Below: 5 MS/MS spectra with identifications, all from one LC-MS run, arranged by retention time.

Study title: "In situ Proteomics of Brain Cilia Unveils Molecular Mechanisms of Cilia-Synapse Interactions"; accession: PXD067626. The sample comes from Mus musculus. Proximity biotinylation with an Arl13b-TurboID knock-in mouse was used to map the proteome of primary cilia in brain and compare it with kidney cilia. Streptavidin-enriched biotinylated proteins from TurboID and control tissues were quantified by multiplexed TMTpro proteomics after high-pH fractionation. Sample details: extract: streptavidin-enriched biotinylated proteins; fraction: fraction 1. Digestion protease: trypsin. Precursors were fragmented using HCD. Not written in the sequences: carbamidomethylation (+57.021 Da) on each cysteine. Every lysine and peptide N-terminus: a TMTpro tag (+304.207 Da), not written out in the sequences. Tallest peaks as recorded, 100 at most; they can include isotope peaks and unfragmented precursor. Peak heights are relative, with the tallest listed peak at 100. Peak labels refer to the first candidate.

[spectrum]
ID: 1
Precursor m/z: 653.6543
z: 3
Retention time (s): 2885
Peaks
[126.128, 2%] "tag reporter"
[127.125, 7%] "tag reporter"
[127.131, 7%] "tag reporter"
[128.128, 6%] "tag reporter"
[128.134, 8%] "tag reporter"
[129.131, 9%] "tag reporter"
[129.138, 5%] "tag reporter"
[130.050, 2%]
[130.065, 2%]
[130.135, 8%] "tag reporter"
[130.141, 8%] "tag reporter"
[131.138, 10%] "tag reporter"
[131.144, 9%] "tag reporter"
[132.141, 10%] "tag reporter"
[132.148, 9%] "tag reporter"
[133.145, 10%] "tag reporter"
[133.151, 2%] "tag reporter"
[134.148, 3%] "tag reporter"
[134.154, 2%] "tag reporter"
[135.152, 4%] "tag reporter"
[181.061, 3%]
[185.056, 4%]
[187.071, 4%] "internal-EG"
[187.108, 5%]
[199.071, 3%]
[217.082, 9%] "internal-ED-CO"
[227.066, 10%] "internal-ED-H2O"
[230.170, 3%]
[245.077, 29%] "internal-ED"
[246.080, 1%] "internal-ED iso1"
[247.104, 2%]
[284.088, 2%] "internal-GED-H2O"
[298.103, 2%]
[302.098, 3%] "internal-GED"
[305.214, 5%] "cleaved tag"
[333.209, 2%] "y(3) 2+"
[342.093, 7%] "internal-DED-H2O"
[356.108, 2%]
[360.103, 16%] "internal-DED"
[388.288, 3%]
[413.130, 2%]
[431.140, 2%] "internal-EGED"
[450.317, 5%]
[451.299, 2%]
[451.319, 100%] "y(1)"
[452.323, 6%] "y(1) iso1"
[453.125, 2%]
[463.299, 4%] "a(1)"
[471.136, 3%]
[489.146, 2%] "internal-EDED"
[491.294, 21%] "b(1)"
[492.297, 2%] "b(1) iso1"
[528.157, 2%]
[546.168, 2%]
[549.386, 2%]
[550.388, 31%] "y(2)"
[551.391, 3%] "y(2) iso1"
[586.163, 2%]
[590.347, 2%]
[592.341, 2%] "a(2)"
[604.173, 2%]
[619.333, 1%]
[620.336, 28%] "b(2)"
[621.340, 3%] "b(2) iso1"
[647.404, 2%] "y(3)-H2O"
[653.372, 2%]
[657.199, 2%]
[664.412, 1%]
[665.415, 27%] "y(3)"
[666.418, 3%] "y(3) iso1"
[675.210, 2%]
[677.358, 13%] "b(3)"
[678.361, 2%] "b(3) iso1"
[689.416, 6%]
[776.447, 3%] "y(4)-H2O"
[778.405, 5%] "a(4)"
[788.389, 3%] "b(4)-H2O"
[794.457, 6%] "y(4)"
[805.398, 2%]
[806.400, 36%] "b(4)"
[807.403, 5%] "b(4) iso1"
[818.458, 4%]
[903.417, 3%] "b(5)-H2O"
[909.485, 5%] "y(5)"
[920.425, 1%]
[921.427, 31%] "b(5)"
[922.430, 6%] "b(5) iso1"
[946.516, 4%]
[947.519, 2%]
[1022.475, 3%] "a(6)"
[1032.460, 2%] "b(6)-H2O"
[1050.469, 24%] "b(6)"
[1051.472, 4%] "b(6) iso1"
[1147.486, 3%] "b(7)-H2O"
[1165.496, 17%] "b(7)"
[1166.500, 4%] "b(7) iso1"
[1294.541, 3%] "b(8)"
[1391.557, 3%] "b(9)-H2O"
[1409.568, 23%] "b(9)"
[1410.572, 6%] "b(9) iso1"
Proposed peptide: WEGEDEDEDVK
How sure: 99%
Formula: C72[13C]14H129N15[15N]4O32
Precursor mass error: +0.4 ppm
Share of listed intensity explained: 89%
Order taken from the database: none

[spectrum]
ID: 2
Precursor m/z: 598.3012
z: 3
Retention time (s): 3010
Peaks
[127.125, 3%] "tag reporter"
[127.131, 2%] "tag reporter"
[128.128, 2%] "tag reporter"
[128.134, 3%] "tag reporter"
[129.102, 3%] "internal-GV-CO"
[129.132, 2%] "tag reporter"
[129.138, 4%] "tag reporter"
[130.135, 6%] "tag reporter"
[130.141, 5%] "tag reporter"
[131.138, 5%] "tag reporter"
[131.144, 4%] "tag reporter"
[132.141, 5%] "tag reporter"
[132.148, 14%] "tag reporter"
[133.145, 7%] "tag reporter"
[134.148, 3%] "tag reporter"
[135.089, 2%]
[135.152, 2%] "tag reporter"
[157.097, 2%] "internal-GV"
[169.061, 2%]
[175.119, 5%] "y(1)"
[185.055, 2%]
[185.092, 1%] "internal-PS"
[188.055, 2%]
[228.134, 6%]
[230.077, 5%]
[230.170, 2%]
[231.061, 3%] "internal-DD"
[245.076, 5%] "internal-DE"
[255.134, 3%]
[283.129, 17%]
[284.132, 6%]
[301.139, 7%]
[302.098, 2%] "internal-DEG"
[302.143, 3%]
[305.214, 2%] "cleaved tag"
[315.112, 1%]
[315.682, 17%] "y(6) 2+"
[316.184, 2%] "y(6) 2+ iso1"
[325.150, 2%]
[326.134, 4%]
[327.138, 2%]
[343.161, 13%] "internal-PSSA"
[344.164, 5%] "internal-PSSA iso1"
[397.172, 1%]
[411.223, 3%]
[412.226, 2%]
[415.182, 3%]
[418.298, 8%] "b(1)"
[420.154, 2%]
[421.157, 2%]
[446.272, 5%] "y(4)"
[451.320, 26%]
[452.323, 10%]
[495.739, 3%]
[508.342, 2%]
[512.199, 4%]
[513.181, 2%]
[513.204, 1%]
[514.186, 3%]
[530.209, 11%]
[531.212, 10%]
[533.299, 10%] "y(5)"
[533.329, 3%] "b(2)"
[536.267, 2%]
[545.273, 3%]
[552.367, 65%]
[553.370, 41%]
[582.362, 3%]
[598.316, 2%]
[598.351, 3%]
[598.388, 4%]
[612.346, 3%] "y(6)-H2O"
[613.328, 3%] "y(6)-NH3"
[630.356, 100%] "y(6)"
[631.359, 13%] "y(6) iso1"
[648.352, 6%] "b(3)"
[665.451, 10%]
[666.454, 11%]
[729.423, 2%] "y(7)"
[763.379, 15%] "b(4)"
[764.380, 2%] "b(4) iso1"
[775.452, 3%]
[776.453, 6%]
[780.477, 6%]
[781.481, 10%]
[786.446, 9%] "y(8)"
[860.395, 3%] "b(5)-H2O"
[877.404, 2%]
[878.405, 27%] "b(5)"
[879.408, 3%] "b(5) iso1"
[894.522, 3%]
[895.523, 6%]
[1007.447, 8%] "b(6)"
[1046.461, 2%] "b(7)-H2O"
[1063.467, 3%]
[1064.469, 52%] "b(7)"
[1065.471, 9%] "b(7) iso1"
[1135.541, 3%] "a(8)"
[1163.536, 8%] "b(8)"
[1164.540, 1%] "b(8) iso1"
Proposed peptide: LDDDDEGVPSSALR
How sure: 99%
Formula: C68[13C]7H122N18[15N]2O30
Precursor mass error: +0.4 ppm
Share of listed intensity explained: 56%
Order taken from the database: S11-L13

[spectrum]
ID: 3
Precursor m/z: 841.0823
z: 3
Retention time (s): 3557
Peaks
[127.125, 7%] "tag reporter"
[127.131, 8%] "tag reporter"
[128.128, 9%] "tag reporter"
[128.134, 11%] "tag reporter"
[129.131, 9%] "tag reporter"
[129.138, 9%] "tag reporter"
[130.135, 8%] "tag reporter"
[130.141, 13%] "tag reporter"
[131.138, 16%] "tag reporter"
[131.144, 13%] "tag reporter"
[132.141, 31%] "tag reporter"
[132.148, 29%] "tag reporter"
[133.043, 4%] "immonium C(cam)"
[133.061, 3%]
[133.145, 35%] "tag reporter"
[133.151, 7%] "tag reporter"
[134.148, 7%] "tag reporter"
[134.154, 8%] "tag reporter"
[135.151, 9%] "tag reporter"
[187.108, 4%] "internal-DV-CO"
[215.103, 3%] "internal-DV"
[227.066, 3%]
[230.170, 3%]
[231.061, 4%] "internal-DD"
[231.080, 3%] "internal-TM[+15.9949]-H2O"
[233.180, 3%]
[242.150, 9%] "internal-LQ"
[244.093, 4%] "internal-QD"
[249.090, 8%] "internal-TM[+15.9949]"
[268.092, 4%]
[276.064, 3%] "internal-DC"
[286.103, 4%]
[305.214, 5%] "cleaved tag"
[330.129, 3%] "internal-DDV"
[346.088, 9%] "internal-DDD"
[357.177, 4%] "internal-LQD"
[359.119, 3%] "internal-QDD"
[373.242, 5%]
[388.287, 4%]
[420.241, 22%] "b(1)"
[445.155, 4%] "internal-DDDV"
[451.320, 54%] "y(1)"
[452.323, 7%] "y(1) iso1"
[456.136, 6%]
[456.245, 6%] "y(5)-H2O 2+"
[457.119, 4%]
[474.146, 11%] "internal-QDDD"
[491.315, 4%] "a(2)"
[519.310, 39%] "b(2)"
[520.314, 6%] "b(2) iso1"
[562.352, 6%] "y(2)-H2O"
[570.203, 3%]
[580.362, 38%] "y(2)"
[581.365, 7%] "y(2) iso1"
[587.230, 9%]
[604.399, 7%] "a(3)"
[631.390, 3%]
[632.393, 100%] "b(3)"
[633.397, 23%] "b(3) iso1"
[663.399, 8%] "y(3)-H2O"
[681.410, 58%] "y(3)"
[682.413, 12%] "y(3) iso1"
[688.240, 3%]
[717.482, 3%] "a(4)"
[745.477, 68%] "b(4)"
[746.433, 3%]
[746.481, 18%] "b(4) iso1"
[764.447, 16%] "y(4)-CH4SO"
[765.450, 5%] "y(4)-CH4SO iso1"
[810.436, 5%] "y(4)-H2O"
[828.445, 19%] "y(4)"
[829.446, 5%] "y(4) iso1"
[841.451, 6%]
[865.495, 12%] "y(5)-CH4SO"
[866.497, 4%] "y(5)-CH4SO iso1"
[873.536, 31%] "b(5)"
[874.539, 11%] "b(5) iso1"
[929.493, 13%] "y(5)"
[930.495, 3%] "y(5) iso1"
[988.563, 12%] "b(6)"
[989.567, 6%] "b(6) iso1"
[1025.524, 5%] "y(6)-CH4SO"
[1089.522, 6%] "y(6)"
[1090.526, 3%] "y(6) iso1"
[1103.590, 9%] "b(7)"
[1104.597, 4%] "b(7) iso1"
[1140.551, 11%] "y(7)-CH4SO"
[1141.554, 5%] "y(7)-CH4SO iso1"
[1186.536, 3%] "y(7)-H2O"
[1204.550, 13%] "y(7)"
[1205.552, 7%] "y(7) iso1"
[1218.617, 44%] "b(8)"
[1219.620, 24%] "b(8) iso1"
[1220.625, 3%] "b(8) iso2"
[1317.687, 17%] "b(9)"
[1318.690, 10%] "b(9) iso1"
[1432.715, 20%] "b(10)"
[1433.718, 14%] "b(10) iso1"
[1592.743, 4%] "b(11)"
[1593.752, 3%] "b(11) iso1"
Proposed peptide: DVILQDDDVDCTM[+15.9949]TEK
How sure: 99%
Formula: C92[13C]14H175N21[15N]4O40S2
Precursor mass error: +1.2 ppm
Share of listed intensity explained: 94%
Order taken from the database: none

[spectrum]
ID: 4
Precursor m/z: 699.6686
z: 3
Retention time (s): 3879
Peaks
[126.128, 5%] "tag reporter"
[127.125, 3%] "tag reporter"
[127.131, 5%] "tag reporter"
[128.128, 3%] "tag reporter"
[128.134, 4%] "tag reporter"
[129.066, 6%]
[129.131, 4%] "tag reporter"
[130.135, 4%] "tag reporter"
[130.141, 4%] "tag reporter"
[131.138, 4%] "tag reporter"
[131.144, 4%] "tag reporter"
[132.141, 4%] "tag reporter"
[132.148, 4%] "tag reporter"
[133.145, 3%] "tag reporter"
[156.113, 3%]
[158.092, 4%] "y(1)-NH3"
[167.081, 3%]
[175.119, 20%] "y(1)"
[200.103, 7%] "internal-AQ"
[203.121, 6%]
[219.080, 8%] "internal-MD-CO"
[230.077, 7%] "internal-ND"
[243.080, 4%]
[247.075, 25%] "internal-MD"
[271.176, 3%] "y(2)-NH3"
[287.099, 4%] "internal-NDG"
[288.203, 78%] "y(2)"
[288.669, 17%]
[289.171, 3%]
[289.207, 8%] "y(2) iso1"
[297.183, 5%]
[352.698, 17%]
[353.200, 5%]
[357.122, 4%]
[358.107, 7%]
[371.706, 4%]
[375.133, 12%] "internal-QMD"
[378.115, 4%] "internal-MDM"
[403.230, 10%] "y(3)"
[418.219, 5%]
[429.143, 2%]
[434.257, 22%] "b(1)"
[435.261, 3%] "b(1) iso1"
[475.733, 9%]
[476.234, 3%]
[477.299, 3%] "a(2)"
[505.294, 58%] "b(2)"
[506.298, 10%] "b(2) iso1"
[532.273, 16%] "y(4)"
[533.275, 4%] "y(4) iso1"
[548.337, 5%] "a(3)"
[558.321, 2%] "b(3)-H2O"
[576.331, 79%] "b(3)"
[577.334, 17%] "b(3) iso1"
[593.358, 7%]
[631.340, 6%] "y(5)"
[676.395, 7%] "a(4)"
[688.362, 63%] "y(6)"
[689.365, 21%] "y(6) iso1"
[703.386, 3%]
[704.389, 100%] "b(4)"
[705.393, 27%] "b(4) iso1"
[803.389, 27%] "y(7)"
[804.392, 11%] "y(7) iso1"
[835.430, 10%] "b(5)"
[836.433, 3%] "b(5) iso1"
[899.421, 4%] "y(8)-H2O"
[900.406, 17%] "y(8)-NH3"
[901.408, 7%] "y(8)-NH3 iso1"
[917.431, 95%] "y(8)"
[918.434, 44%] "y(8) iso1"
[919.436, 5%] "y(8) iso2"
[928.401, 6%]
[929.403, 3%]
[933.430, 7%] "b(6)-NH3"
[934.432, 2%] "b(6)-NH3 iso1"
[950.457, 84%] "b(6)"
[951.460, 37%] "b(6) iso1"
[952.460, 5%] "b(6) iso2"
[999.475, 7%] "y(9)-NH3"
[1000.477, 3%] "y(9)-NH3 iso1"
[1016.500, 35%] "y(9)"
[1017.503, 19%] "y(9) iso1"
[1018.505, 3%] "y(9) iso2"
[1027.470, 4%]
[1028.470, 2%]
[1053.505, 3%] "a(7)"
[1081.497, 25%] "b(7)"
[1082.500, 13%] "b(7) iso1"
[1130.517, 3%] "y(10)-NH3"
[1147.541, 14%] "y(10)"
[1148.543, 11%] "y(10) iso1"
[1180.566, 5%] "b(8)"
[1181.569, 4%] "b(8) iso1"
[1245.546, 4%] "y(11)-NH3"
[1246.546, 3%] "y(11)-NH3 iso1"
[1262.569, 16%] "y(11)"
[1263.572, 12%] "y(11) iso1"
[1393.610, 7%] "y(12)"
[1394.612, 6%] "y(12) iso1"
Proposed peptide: EAAQMDMVNDGVEDLR
How sure: 99%
Formula: C79[13C]7H142N22[15N]2O32S2
Precursor mass error: +0.0 ppm
Share of listed intensity explained: 90%
Order taken from the database: none

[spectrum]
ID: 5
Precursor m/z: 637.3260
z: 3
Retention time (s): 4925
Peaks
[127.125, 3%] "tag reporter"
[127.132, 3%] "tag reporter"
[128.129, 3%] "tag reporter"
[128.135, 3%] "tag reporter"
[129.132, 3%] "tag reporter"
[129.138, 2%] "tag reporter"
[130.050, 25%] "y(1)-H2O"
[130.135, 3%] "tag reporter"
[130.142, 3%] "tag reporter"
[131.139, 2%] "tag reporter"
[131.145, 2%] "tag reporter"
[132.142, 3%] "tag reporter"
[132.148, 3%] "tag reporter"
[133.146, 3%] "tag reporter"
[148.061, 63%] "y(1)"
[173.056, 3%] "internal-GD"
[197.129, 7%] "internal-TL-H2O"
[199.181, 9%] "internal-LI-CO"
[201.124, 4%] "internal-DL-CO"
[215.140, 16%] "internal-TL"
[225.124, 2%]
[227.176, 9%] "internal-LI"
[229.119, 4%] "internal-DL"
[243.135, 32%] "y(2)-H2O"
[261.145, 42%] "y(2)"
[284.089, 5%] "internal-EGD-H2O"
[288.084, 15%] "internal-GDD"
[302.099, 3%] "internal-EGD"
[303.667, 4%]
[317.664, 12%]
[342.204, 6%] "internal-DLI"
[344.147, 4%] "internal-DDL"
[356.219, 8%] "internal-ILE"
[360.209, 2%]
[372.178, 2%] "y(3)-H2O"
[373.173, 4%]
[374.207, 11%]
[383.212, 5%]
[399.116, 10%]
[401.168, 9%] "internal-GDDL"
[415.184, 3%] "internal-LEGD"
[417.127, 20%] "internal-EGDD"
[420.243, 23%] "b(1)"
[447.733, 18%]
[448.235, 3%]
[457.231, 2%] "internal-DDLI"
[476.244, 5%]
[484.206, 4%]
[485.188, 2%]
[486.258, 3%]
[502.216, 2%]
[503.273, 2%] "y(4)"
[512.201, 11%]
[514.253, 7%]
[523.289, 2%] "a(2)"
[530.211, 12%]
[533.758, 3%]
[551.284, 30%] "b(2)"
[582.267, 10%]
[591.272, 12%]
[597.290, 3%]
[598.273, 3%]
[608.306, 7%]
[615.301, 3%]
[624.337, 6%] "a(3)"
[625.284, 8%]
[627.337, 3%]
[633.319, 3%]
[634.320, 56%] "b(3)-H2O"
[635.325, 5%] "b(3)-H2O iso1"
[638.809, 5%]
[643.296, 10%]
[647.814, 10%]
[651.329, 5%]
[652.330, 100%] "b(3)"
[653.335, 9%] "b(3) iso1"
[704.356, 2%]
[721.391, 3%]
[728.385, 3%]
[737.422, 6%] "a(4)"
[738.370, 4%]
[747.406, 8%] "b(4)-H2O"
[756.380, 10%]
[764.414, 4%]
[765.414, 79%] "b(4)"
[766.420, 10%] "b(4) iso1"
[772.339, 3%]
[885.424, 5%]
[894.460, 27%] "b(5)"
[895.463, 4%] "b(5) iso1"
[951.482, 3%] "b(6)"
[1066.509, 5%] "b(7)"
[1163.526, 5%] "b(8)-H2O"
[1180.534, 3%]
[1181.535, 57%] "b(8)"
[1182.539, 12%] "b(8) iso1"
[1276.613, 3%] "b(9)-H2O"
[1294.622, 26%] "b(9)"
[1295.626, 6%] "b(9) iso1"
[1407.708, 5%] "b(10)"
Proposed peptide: DMTLEGDDLILEIE
How sure: 99%
Formula: C76[13C]7H137N15[15N]2O31S
Precursor mass error: -0.0 ppm
Share of listed intensity explained: 77%
Order taken from the database: L11-E12